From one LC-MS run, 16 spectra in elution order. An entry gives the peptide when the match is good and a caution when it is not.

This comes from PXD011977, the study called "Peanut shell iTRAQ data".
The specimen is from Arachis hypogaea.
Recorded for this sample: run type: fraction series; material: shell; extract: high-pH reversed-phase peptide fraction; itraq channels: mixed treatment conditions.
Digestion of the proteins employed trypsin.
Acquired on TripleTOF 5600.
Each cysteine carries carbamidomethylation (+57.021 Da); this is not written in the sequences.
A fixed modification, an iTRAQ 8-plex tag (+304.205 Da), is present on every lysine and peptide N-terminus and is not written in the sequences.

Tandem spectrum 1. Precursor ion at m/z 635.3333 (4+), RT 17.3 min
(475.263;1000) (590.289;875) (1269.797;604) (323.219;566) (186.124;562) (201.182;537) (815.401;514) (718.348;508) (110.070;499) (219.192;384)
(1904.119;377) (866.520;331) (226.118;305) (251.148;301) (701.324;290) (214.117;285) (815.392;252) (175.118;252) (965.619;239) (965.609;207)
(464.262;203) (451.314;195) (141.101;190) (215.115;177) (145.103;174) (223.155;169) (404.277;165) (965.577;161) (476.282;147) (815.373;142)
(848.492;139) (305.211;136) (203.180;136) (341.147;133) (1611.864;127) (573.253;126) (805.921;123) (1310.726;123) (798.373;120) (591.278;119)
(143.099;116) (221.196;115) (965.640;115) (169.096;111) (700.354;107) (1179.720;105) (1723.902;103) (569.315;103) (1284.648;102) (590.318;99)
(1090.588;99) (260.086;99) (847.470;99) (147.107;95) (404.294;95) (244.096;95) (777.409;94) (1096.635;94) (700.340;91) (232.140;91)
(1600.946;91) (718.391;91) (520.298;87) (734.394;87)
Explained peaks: 175.118: y1; 232.140: y2; 475.263: y5; 590.289: y6; 718.348: y7; 815.401: y8; 1096.635: b7; 1310.726: b9; 777.409: b11(2+); 805.921: b12(2+); 1723.902: b13; 215.115: y2-17; 573.253: y6-17; 700.340: y7-18; 701.324: y7-17; 798.373: y8-17; 965.577: b6-17; 260.086: internal N(+0.98)GS; 341.147: internal PQN(+0.98); 110.070: imm H; 305.211: tag ion
Proposed peptide: NVLHLTNVDQN(+0.98)GLPQN(+0.98)GSVGR, probability 0.85; else NVLHLTNVDQ(+0.98)NGLPQN(+0.98)GSVGR, probability 0.05
Same sequence; the site is what is uncertain.
Formula: C100[13C]7H176N33[15N]O37; Monoisotopic mass: 2537.3141 Da; Precursor error: -3.9 ppm; Backbone bonds with an ion: 10 of 20

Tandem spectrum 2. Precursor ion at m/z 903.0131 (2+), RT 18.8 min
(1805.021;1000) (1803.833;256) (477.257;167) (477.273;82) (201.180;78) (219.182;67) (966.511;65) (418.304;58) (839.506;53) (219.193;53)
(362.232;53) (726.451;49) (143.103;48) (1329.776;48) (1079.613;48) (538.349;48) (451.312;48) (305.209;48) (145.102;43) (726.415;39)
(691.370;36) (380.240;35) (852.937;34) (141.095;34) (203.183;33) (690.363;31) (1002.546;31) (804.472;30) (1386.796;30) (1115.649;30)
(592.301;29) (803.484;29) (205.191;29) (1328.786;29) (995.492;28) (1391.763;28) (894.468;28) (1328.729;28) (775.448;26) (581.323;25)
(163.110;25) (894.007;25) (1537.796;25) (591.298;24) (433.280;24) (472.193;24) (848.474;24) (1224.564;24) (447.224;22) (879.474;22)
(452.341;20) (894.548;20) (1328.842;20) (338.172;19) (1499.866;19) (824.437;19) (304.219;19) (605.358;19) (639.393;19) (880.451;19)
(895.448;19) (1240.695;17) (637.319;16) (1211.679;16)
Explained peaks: 451.312: y1; 538.349: y2; 639.393: y3; 726.415: y4; 839.506: y5; 1115.649: y7; 1328.786: y9; 362.232: b1; 477.257: b2; 591.298: b3; 690.363: b4; 966.511: b6; 1079.613: b7; 894.007: precursor-18(2+); 1805.021: precursor; 305.209: tag ion
Proposed peptide: GN(+0.98)NVLYISTSK, probability 0.99
Formula: C66[13C]14H133N19[15N]2O25; Monoisotopic mass: 1804.0192 Da; Precursor error: -4.2 ppm; Backbone bonds with an ion: 9 of 10

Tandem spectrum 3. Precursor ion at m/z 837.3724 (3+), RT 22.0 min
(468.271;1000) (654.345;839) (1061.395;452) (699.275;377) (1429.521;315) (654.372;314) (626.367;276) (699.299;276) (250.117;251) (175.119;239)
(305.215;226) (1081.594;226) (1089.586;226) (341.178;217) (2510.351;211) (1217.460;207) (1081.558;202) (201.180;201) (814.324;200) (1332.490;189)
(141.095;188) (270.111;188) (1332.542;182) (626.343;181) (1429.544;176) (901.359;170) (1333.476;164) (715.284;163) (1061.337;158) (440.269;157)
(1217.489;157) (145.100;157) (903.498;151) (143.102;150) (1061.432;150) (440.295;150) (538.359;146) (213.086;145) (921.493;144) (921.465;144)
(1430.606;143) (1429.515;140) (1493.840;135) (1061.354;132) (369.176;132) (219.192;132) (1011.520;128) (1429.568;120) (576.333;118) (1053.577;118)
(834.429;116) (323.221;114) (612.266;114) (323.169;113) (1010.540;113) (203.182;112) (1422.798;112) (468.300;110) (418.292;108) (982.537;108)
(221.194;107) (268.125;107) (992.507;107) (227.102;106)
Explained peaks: 175.119: y1; 612.266: y4; 699.299: y5; 814.324: y6; 901.359: y7; 1061.395: y8; 1217.460: y10; 1332.490: y11; 1429.544: y12; 715.284: y12(2+); 468.271: b1; 654.345: b2; 1010.540: b6; 1081.558: b7; 834.429: b4-18; 921.465: b5-18; 992.507: b6-18; 626.367: a2; 982.537: a6; 1053.577: a7; 270.111: internal PN(+0.98)G; 369.176: internal PN(+0.98)GV; 305.215: tag ion
Proposed peptide: YWPTSAAPN(+0.98)GVCSDSCNYR, probability 0.90
Formula: C100[13C]7H156N29[15N]O36S2; Monoisotopic mass: 2509.0945 Da; Precursor error: +0.3 ppm; Backbone bonds with an ion: 12 of 18

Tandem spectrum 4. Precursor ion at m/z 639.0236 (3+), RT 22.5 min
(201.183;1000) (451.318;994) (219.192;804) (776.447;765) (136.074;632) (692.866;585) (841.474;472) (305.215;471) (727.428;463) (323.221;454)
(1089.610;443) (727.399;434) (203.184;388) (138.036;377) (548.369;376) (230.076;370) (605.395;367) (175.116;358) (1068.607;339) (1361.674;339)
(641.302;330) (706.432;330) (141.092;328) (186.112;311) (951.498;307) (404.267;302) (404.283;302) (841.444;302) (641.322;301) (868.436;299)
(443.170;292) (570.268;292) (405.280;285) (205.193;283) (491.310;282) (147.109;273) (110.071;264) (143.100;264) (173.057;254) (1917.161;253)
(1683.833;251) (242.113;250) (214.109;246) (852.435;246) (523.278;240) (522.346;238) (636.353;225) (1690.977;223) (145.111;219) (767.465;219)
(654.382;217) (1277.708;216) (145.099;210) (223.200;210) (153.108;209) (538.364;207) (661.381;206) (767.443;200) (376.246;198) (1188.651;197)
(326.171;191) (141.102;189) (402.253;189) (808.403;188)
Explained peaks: 175.116: y1; 402.253: y3; 727.399: y6; 841.444: y7; 404.283: b1; 776.447: b5
Proposed peptide: VIGSDPTVNPIDVQR isolated at M+1, probability 0.65

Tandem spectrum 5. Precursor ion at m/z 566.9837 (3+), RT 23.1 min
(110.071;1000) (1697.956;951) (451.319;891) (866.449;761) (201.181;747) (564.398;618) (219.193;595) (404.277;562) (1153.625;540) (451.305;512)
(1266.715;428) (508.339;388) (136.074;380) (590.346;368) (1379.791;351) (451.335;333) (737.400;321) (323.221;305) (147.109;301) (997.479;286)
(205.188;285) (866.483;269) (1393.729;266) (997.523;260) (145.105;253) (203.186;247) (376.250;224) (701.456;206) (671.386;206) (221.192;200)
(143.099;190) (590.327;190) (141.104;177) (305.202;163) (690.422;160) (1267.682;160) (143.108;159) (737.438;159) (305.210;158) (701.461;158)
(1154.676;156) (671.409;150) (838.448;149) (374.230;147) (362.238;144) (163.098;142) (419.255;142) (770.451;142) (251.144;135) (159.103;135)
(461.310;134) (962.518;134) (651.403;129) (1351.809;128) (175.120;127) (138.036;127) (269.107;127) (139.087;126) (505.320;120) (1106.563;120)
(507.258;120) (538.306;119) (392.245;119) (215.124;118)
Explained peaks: 451.319: y1; 564.398: y2; 701.461: y3; 404.277: b1; 461.310: b2; 590.346: b3; 737.400: b4; 866.449: b5; 997.479: b6; 110.071: imm H; 305.210: tag ion
Proposed peptide: VGEFEMHLK isolated at M+1, probability 0.99
Formula: C63[13C]14H124N18[15N]2O20S; Monoisotopic mass: 1696.9432 Da; Backbone bonds with an ion: 8 of 8

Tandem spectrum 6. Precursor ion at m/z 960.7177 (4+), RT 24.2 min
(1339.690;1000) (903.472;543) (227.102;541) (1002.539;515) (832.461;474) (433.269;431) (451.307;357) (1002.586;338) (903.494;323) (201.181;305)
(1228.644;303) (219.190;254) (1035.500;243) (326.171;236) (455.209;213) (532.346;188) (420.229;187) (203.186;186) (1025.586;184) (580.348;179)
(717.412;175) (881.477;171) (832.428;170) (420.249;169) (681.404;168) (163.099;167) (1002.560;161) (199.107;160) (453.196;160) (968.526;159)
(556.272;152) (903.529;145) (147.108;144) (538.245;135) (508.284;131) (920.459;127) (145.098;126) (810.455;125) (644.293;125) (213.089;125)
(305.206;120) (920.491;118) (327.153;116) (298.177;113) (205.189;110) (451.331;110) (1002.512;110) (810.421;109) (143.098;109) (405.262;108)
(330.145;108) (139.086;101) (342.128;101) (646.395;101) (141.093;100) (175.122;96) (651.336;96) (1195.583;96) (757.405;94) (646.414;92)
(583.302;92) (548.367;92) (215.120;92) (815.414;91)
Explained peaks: 681.404: y3; 810.455: y4; 881.477: y5; 968.526: y6; 433.269: b1; 532.346: b2; 646.395: b3; 717.412: b4; 832.461: b5; 903.494: b6; 1002.560: b7; 1228.644: b9; 815.414: b5-17; 326.171: internal VPE; 330.145: internal TNN
Proposed peptide: QVNADAVPEPEVETLEETNNAEEGSAETEK isolated at M+2, probability 0.50; else QVNADAVPEPEVETLEETNN(+0.98)AEEGSAETEK isolated at M+1, probability 0.20; else QVNADAVPEPEVETLEETN(+0.98)NAEEGSAETEK isolated at M+1, probability 0.20
Deamidation and a 13C precursor both add about 1 Da.

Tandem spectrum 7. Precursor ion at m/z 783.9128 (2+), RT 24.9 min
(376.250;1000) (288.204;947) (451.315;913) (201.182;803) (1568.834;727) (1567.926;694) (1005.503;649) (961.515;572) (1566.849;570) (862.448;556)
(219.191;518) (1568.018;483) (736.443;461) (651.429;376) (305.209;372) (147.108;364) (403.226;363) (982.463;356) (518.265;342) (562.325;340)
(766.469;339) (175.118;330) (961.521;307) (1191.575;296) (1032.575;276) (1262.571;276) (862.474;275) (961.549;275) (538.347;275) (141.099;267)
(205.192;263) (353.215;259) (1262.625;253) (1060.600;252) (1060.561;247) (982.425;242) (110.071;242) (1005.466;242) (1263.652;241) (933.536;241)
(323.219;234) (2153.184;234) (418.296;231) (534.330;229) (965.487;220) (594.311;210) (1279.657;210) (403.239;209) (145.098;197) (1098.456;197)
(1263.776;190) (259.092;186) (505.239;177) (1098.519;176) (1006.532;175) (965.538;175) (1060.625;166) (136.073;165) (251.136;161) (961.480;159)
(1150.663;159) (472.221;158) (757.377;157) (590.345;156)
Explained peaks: 175.118: y1; 288.204: y2; 403.226: y3; 518.265: y4; 1005.503: y8; 1191.575: y9; 376.250: b1; 562.325: b2; 1262.625: b8-17; 534.330: a2
Proposed peptide: AWPYVQN(+0.98)DLR, probability 0.95
Formula: C65[13C]7H107N18[15N]O20; Monoisotopic mass: 1565.8145 Da; Precursor error: -2.2 ppm; Backbone bonds with an ion: 6 of 9

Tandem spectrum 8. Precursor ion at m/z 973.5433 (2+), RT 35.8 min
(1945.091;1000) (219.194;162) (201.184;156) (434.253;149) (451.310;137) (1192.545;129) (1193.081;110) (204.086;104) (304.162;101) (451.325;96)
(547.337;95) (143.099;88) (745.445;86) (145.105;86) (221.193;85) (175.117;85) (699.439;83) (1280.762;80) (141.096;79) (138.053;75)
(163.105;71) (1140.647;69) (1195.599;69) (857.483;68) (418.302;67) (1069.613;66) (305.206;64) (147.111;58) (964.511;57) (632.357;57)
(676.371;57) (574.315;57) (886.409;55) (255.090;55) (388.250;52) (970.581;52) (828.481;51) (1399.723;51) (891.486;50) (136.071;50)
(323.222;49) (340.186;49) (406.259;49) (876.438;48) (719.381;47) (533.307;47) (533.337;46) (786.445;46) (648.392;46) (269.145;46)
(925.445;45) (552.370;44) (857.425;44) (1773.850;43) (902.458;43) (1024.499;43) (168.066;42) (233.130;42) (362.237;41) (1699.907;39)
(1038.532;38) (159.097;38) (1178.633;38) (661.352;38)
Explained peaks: 175.117: y1; 1069.613: y12; 1140.647: y13; 434.253: b1; 547.337: b2; 676.371: b3; 406.259: a1; 648.392: a3; 964.511: precursor-17(2+)
Proposed peptide: ELEEAVLAGGAAANAVR isolated at M+1, probability 0.65

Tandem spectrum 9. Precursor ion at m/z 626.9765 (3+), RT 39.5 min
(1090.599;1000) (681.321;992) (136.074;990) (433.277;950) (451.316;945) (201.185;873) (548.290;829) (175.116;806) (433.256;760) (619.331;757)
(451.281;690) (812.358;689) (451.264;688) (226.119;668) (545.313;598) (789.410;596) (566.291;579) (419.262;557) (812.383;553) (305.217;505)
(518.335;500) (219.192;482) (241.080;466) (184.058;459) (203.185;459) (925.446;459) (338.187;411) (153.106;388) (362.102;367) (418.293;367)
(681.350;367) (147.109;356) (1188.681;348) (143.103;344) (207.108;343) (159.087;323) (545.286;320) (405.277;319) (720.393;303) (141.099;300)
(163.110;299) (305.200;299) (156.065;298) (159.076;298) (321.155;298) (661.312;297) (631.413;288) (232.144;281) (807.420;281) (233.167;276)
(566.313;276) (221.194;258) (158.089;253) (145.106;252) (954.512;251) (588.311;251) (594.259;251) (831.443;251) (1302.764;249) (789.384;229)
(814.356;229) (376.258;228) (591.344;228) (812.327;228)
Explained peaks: 175.116: y1; 338.187: y2; 451.264: y3; 566.291: y4; 681.321: y5; 812.358: y6; 925.446: y7; 433.277: b1; 548.290: b2; 619.331: b3; 720.393: b4; 807.420: b5; 321.155: y2-17; 433.256: y3-18; 789.410: b5-18; 405.277: a1; 591.344: a3; 362.102: internal MDD; 136.074: imm Y
Proposed peptide: QN(+0.98)ATSFLMDDIYR, probability 0.95
Formula: C75[13C]7H127N20[15N]O27S; Monoisotopic mass: 1877.9136 Da; Precursor error: -3.2 ppm; Backbone bonds with an ion: 12 of 12

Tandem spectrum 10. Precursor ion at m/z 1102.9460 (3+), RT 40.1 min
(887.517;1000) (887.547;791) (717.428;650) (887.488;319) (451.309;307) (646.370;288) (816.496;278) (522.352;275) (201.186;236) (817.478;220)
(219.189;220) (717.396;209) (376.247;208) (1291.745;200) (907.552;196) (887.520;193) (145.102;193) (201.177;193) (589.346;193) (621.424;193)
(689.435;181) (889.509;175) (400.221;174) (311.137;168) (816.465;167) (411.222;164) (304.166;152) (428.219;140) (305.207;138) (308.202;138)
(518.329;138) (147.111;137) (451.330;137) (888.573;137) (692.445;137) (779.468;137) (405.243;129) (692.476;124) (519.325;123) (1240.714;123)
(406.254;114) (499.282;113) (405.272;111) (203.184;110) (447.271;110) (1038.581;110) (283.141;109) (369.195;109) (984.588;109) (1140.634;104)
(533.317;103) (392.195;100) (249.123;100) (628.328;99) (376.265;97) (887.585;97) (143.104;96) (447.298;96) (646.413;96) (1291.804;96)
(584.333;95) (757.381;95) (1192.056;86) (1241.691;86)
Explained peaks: 451.309: y1; 522.352: y2; 621.424: y3; 907.552: y6; 1038.581: y7; 887.488: y14(2+); 376.247: b1; 518.329: b3; 646.370: b5; 717.428: b6; 816.496: b7; 887.520: b8; 984.588: b9; 1291.745: b12
Proposed peptide: AAAAGAVAPPPIPGSSVVTFTTMQSAVAK isolated at M+1, probability 0.98
Formula: C134[13C]14H245N37[15N]2O43S; Monoisotopic mass: 3304.8315 Da; Backbone bonds with an ion: 14 of 28

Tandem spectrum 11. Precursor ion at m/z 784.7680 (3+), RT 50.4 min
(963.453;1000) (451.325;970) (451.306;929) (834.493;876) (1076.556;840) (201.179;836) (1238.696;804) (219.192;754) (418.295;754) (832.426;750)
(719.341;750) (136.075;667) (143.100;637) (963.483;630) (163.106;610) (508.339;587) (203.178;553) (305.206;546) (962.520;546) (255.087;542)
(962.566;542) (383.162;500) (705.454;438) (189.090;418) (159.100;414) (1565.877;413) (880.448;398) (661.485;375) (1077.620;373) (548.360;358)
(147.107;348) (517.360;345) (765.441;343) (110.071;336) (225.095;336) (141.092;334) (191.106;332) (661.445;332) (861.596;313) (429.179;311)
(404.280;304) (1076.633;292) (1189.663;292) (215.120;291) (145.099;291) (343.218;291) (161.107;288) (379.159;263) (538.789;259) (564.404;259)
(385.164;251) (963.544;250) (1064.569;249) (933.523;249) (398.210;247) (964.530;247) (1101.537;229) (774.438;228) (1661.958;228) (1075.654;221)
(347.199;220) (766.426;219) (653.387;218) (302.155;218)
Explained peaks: 451.325: y1; 508.339: y2; 765.441: y4; 1064.569: y7; 719.341: b4; 832.426: b5; 963.483: b6; 1076.556: b7; 1189.663: b8
Proposed peptide: PSDDLMLLVALDEQGK, probability 0.99
Formula: C89[13C]14H174N24[15N]2O33S; Monoisotopic mass: 2351.2868 Da; Precursor error: -2.0 ppm; Backbone bonds with an ion: 9 of 15

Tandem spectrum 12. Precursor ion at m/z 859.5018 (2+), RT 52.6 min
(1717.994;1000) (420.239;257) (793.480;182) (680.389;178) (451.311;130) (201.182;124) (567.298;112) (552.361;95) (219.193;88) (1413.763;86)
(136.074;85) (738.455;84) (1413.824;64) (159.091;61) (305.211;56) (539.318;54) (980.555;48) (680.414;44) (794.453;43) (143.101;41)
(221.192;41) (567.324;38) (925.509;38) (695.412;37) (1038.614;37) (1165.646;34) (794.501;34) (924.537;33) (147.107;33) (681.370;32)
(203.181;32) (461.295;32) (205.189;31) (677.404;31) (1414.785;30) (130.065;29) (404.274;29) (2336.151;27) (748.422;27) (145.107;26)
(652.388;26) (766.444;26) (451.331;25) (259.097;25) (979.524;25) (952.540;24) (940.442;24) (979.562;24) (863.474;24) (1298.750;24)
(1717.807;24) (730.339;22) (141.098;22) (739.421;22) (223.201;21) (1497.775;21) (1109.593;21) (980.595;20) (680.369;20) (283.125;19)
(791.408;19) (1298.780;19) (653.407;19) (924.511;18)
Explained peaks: 451.311: y1; 552.361: y2; 738.455: y3; 924.537: y4; 420.239: b1; 567.298: b2; 680.389: b3; 793.480: b4; 979.562: b5; 1165.646: b6; 539.318: a2; 652.388: a3; 159.091: imm W; 305.211: tag ion
Proposed peptide: DFLLWWTK isolated at M+1, probability 0.99
Formula: C71[13C]14H125N17[15N]2O18; Monoisotopic mass: 1715.9860 Da; Backbone bonds with an ion: 7 of 7

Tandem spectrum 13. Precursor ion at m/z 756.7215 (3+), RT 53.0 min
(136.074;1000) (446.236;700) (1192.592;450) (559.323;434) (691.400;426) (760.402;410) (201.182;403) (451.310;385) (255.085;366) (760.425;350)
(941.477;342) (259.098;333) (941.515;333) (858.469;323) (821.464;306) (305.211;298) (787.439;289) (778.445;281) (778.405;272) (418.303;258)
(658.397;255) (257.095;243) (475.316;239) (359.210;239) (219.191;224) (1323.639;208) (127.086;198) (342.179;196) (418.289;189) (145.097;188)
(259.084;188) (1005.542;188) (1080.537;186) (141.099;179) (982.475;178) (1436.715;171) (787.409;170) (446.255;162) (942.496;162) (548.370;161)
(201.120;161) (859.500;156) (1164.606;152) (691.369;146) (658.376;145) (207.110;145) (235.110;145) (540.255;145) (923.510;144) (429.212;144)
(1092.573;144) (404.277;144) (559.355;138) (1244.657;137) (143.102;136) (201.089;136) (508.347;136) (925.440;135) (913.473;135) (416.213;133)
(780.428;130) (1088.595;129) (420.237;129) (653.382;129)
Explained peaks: 359.210: y3; 446.236: y4; 559.323: y5; 658.397: y6; 787.439: y7; 858.469: y8; 1005.542: y9; 1092.573: y10; 925.440: y17(2+); 418.303: b1; 475.316: b2; 691.400: b4; 941.477: b6; 342.179: y3-17; 429.212: y4-17; 760.425: b5-18; 548.370: a3; 136.074: imm Y
Proposed peptide: LGTDSYFSSFAEVLSPSR isolated at M+1, probability 0.99
Formula: C95[13C]7H155N24[15N]O33; Monoisotopic mass: 2266.1424 Da; Backbone bonds with an ion: 12 of 17

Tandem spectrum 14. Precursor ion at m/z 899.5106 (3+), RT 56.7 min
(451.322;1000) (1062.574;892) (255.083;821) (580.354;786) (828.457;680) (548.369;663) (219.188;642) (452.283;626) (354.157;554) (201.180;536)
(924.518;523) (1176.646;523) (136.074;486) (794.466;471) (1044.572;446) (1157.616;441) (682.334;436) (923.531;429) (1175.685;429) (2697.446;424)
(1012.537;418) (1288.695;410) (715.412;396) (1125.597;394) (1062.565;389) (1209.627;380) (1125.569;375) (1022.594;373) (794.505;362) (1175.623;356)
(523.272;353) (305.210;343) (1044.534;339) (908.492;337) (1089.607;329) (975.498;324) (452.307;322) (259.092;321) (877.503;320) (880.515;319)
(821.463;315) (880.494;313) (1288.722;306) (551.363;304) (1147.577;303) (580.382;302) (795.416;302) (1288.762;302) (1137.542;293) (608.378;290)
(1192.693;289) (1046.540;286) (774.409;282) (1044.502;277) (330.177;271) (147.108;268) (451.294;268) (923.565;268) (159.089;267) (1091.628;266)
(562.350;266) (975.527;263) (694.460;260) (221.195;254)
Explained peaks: 451.322: y1; 580.354: y2; 794.505: y4; 923.531: y5; 1022.594: y6; 1192.693: y8; 452.283: b1; 828.457: b4; 975.527: b5; 1062.565: b6; 1175.623: b7; 1288.722: b8; 562.350: y2-18; 1175.685: y8-17; 1044.534: b6-18; 1157.616: b7-18; 136.074: imm Y
Proposed peptide: FVYNFSIIGGTGLVETLEK isolated at M+1, probability 0.99
Formula: C112[13C]14H199N27[15N]2O35; Monoisotopic mass: 2694.5094 Da; Backbone bonds with an ion: 12 of 18

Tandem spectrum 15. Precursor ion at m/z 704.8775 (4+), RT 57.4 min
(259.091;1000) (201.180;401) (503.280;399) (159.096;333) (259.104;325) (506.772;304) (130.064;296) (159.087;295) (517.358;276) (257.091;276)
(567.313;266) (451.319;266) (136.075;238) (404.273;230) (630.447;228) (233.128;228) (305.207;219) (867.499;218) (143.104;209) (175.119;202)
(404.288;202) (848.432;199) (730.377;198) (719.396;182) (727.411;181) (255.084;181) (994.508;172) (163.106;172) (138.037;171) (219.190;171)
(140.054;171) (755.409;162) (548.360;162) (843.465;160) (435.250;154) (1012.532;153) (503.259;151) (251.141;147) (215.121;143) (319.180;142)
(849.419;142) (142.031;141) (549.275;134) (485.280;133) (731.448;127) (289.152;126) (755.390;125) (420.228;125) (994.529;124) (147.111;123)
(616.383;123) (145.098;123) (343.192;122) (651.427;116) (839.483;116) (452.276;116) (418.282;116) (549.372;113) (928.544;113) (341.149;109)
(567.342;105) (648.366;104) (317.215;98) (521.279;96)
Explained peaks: 451.319: y1; 548.360: y2; 549.275: b2; 719.396: b4; 848.432: b5; 521.279: a2
Proposed peptide: DEVAEWTLSDFDVILTEPK isolated at M+1, probability 0.40

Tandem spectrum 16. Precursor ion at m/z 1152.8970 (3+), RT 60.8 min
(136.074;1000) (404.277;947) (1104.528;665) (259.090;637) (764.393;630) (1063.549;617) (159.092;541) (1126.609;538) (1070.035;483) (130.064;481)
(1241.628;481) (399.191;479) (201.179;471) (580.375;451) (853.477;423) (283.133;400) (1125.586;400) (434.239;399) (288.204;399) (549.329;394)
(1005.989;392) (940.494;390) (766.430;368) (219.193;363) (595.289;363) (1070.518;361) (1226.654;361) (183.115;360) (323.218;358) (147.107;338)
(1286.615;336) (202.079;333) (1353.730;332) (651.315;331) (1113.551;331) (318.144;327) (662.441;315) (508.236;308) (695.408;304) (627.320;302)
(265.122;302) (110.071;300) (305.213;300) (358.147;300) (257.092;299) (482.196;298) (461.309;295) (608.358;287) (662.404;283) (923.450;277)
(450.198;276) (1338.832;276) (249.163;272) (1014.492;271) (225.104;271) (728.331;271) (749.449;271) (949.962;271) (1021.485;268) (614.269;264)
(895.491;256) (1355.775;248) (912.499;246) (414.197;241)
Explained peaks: 283.133: y2; 404.277: b1; 461.309: b2; 695.408: b4; 766.430: b5; 853.477: b6; 940.494: b7; 1125.586: b9; 1005.989: b16(2+); 1070.035: b17(2+); 1113.551: b18(2+); 265.122: y2-18; 1104.528: b18-18(2+); 580.375: a3; 450.198: internal FTSN; 110.071: imm H; 136.074: imm Y; 159.092: imm W; 305.213: tag ion
Proposed peptide: VGFSASSGQQYQSHELQSWSFTSNLLYT, probability 0.90
Formula: C148[13C]7H226N39[15N]O50; Monoisotopic mass: 3455.6577 Da; Precursor error: +3.3 ppm; Backbone bonds with an ion: 11 of 27; Peptide ends: one end was not made by the enzyme